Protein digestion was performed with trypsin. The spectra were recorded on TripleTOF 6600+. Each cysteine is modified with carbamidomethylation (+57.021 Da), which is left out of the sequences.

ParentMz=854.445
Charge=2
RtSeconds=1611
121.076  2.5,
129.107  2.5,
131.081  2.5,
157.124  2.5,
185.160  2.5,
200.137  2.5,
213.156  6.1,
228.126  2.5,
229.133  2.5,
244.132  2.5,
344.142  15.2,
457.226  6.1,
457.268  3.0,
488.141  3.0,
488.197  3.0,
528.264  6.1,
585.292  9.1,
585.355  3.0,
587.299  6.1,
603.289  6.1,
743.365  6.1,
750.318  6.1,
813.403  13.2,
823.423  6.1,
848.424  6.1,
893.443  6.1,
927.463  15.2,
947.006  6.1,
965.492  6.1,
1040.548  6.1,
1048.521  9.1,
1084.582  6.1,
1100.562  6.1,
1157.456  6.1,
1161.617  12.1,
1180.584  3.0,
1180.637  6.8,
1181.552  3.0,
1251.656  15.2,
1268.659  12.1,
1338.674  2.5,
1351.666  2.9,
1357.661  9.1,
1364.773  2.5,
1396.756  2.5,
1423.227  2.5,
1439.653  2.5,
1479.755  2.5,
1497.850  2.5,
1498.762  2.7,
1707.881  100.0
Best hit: [Acetyl]-SDVIASKEEVSAVFGK
Match confidence: 0.90
Modified residues: acetylation on the N-terminus
Chemical formula: C75H122N18O27
Calculated mass: 1706.8727 Da
Bond coverage: 6 of 15
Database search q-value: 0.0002
Stretches of unproven order: S1-V3, S6-K7, E8-V10, S11-V13, F14-K16
Fragment ions: b3 = 344.142 | b4 = 457.226 | b5 = 528.264 | b11-H2O^2 = 585.292 | y9 = 965.492 | b10 = 1100.562 | y11 = 1180.637 | y12 = 1251.656 | b13 = 1357.661 | p = 1707.881